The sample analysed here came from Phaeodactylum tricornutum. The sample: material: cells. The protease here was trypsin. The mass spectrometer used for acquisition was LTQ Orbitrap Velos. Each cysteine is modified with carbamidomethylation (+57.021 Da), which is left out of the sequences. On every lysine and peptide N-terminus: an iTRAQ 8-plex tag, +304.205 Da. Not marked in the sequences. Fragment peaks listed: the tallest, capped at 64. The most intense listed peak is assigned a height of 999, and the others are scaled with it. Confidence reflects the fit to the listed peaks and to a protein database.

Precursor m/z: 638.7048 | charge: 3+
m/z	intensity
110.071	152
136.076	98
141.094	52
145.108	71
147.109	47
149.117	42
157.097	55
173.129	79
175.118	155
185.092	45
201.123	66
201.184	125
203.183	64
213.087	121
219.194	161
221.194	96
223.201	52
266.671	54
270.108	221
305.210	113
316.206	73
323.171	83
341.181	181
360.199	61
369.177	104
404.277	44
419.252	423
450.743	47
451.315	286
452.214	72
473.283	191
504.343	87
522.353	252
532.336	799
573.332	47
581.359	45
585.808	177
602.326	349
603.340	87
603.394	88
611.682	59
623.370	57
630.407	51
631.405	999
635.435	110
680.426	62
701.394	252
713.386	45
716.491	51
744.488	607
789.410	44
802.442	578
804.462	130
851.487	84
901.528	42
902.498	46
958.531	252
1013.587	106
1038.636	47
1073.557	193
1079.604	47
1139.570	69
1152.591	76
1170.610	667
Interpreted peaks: internal-GV (157.097) | internal-VT-28 (173.129) | y_1 (175.118) | internal-PD-28 (185.092) | internal-VT (201.123) | internal-PD (213.087) | internal-PDG (270.108) | intact tag (305.210) | y_3 (360.199) | internal-PDGV (369.177) | b_1 (419.252) | y_4 (473.283) | a_2 (504.343) | b_2 (532.336) | y_11^2+ (585.808) | y_5 (602.326) | b_3 (631.405) | y_6 (701.394) | a_4 (716.491) | b_4 (744.488) | y_7 (802.442) | y_9 (958.531) | b_7 (1013.587) | y_10 (1073.557) | y_11-18 (1152.591) | y_11 (1170.610)
Peptide candidates:
1. NIVIPDGVTVEINAR (prob. 99%)
Mods: only the fixed ones
Monoisotopic mass: 1913.0889 Da
Mass error: +1.9 ppm
Cleavages seen: 13 of 14
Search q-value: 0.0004
Protein's organism: Phaeodactylum tricornutum
Order taken from the database: N13-A14